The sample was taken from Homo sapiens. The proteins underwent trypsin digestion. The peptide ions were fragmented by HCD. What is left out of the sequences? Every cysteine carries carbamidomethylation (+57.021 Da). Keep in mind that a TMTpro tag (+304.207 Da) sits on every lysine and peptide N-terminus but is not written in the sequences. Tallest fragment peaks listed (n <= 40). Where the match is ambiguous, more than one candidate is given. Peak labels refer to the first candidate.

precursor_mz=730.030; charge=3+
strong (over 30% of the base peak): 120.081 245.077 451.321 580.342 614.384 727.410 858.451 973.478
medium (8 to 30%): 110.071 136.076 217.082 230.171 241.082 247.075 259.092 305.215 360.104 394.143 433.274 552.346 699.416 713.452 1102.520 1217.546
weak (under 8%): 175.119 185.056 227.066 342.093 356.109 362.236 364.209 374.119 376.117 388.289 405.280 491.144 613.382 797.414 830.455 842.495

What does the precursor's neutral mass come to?
Evaluating 3 × (m/z − 1.00728) gives 2187.068 Da.

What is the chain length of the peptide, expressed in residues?
Residues: 13.

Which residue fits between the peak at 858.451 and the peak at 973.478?
With a residue mass of 115.027, aspartate (D) matches the gap of 115.027.

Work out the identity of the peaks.
* 451.321 = y1+
* 614.384 = y2+
* 713.452 = y3+
* 842.495 = y4+
* 362.236 = b1+
* 433.274 = b2+
* 580.342 = b3+
* 727.410 = b4+
* 858.451 = b5+
* 973.478 = b6+
* 1102.520 = b7+
* 1217.546 = b8+
* 405.280 = a2+
* 552.346 = a3+
* 699.416 = a4+
* 830.455 = a5+
* 217.082 = internal DE-CO
* 227.066 = internal DE-H2O
* 241.082 = internal EE-H2O
* 245.077 = internal DE
* 247.075 = internal MD
* 259.092 = internal EE
* 342.093 = internal DED-H2O
* 356.109 = internal EDE-H2O
* 360.104 = internal DED
* 374.119 = internal EDE
* 376.117 = internal MDE
* 394.143 = internal FMD
* 491.144 = internal MDED
* 120.081 = F immonium
* 136.076 = Y immonium
* 305.215 = tag ion

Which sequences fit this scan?
GAFFMDEDEEVYK [0.99]

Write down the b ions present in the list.
b1, b2, b3, b4, b5, b6, b7 and b8.

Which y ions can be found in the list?
y1, y2, y3 and y4.